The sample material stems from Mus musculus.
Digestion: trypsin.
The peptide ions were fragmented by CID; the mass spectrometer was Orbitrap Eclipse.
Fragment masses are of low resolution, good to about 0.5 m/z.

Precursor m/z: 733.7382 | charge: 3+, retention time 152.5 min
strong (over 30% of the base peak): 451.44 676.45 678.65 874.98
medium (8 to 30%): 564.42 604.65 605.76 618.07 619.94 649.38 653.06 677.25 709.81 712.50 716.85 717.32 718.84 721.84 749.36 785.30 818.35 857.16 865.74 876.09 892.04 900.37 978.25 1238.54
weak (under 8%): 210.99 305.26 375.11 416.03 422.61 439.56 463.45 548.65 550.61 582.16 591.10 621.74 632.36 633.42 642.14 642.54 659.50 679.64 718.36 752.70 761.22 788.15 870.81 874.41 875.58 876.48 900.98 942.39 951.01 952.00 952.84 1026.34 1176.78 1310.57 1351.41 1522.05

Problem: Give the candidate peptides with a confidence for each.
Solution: NLATAYDNFVELVANLK(+304.21) (high, 99%)

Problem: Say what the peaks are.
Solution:
874.98,b16^2
451.44,y1
676.45,b12^2
678.65,y3
749.36,b7 or y4
818.35,b15^2
1238.54,b11
564.42,y2
716.85,b13-18^2 or y10-18^2
900.37,y13^2
619.94,b11^2
679.64,y3 13C
951.01,y14^2

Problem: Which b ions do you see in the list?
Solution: b11, b12, b15 and b16.

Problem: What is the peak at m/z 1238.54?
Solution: m/z 1238.54 corresponds to b11, i.e. the first 11 residues (NLATAYDNFVE), charge 1+.